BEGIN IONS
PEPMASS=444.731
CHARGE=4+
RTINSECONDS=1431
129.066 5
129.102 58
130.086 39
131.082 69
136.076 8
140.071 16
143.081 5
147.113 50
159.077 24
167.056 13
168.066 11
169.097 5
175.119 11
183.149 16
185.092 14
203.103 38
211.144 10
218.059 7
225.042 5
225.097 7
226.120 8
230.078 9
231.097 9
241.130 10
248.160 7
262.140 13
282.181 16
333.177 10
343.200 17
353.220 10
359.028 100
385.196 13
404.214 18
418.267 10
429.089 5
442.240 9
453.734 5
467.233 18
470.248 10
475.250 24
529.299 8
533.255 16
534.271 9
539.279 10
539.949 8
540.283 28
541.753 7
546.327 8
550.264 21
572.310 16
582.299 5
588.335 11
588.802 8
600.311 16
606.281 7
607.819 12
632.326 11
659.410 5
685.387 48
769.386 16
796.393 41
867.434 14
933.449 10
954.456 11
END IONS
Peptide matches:
1) SATRPSPAADHPLAAADK 99%
PTMs: none | Chemical formula: C75H122N24O26 | Monoisotopic mass: 1774.8962 Da | Explained intensity: 48% | Cleavages seen: 12 of 17 | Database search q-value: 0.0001 | From protein: RRM domain-containing protein (PANT1444_LOCUS8732, A0A7S0EIV0) | Protein positions: 116-133 | Protein's organism: Phaeocystis antarctica | Measured neutral mass: 1774.895 Da
Interpreted peaks: y(1) at 147.113, y(2) at 262.140, y(3) at 333.177, y(4) at 404.214, y(5) at 475.250, y(6) at 588.335, y(7) at 685.387, y(7)++ at 343.200, y(11)++ at 540.283, y(12)++ at 588.802, y(13)++ at 632.326, y(16)+++ at 539.949, b(2) at 159.077, b(6) at 600.311, b(10) at 954.456, y(1)-H2O at 129.102, y(1)-NH3 at 130.086, b(6)-H2O at 582.299, a(2) at 131.082, PLA internal at 282.181, PLAA internal at 353.220, TRPS internal at 442.240, PLAAAD internal at 539.279

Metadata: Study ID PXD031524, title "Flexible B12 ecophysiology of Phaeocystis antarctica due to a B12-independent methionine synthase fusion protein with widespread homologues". Material from Phaeocystis antarctica was analysed. Proteolytic enzyme: trypsin. MS used: Q Exactive.